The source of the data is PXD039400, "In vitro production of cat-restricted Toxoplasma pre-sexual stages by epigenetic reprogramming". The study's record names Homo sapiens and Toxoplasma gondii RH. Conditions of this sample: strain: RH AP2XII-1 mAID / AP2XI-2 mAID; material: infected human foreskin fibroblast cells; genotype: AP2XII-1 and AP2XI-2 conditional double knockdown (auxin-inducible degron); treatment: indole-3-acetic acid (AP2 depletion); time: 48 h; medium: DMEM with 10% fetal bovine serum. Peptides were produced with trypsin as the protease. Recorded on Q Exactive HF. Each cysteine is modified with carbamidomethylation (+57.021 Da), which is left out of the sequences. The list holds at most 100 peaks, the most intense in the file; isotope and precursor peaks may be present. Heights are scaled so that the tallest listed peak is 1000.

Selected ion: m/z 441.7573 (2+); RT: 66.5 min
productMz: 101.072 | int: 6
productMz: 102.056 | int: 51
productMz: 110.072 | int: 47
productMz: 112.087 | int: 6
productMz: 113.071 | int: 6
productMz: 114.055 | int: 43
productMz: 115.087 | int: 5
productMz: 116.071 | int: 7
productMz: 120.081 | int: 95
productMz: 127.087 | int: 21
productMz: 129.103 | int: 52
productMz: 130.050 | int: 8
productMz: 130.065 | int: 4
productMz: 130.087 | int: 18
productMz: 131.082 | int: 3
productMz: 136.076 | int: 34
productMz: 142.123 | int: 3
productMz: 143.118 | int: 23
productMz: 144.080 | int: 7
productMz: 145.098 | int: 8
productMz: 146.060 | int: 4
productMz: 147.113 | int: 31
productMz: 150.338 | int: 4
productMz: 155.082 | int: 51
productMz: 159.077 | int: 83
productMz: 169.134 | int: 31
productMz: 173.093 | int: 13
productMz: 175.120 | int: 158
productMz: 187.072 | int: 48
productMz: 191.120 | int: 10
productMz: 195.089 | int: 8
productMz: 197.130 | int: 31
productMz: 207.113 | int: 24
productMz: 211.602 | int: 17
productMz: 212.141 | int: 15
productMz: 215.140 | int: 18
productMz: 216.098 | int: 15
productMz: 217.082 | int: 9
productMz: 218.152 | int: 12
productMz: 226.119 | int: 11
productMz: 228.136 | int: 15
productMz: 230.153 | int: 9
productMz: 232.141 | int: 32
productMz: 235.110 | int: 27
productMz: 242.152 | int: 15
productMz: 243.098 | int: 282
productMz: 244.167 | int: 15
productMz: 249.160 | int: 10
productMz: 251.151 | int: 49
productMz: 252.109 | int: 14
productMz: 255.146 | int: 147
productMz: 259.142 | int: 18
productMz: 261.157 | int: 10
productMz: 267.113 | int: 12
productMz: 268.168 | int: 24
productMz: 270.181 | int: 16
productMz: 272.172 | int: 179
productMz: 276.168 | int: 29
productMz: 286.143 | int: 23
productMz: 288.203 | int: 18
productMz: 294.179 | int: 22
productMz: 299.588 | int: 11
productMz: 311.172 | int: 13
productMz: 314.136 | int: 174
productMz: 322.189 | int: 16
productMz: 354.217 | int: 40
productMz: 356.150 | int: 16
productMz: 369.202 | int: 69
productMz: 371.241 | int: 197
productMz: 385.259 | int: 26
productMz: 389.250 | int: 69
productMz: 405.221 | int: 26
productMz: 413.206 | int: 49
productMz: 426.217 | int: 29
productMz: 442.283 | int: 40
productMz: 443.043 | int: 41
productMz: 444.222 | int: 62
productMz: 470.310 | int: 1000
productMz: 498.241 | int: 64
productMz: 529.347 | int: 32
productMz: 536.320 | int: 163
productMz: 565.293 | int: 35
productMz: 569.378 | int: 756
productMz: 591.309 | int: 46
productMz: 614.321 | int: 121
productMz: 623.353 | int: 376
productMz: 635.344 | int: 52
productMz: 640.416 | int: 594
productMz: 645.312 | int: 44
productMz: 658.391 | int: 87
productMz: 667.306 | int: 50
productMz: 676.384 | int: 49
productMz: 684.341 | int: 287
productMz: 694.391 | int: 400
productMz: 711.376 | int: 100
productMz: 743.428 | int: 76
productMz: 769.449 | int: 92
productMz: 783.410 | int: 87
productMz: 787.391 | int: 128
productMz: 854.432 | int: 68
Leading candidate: (ac)-AEAVVVPR (almost certain, 99%)
Modifications: acetylation on the N-terminus
Calculated monoisotopic mass: 881.4971 Da
Mass error: +3.4 ppm
Matched intensity: 50%
Bonds covered: 7 of 7
Protein match: Ubiquitin-conjugating enzyme E2, putative (BN1205_094120, A0A0F7V7V4)
Protein's organism: Toxoplasma gondii
Neutral mass: 881.500 Da
Peaks accounted for:
mz,ion
102.056,immonium E
112.087,immonium R-NH3
114.055,b1
169.134,int(VP-CO)
175.120,y1
197.130,int(VP)
243.098,b2
255.146,y2-NH3
270.181,int(AVV)
272.172,y2
286.143,a3
314.136,b3
354.217,y3-NH3
371.241,y3
413.206,b4
470.310,y4
569.378,y5
640.416,y6